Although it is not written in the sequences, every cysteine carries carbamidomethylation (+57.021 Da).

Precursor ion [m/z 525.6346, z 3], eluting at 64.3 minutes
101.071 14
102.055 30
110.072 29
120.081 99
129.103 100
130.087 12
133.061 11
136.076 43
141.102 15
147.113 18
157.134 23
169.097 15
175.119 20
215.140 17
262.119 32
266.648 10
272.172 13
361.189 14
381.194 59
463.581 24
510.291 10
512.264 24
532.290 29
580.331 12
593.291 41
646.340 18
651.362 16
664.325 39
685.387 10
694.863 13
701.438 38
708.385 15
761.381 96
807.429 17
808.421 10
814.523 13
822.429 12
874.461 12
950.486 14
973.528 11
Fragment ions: 147.113 y1+ +K, 593.291 y7+, 664.325 y8+ +A, 761.381 y9+ +P, 381.194 y9++, 874.461 y10+ +I, 973.528 y11+ +V, 262.119 b2+ +FN, 361.189 b3+ +V, 701.438 b6+ +LKV, 814.523 b7+ +I, 129.103 y1-H2O+, 130.087 y1-NH3+, 141.102 int PA-CO, 169.097 int PA, 120.081 imm(F)
Call: FNVLKVIPAGSSSGAK, 99%
Formula: C71H119N19O21
Precursor mass error: -0.5 ppm
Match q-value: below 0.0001
Precursor neutral mass: 1573.882 Da

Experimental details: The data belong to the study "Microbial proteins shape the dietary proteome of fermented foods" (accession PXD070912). The sample: material: tempeh; extract: SDS lysate, S-Trap tryptic peptides. enzyme=trypsin. Measured on Orbitrap Exploris 480 (HCD).